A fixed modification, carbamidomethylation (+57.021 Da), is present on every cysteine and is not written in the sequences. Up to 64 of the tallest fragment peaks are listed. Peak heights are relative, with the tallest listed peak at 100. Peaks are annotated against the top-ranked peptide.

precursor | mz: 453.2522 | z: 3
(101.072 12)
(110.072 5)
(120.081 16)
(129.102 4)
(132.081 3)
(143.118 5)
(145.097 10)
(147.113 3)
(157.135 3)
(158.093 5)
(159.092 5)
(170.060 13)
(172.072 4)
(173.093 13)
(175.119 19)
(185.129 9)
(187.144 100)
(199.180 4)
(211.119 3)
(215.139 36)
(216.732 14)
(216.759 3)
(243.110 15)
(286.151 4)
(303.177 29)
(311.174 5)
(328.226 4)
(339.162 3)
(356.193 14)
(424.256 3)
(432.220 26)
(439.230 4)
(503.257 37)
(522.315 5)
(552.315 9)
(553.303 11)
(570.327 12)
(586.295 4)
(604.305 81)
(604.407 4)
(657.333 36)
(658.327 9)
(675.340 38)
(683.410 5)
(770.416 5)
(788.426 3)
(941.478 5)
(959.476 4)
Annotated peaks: y1+ (175.119), y3+ (303.177), y4+ (432.220), y5+ (503.257), y6+ (604.305), y7+ (675.340), y8+ (788.426), b2+ (215.139), b3+ (328.226), b6+ (570.327), b7+ (683.410), y1-NH3+ (158.093), y3-NH3+ (286.151), y6-H2O+ (586.295), y7-H2O+ (657.333), y8-H2O+ (770.416), y10-H2O+ (941.478), b6-H2O+ (552.315), b6-NH3+ (553.303), a2+ (187.144), int(AT-CO) (145.097), int(IA-CO) (157.135), int(GN) (172.072), int(AT) (173.093), int(IA) (185.129), int(AGN) (243.110), int(IAGN) (356.193)
Top candidate: TLIAGNIATAEGAR (confident)
PTMs: none; Chemical formula: C57H100N18O20; Theoretical neutral mass: 1356.7361 Da; Mass error: -1.0 ppm; Intensity explained: 81%; Backbone bonds with an ion: 9 of 13; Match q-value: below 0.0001; Neutral mass: 1356.735 Da

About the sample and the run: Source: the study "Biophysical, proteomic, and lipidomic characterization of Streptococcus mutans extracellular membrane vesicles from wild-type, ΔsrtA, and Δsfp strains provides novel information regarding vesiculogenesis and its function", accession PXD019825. Taxonomy: Streptococcus mutans serotype C. Recorded for this sample: material: cytoplasmic membrane; medium: Terleckyj defined medium; genotype: sfp deletion. The protease here was trypsin. Recorded on Q Exactive HF.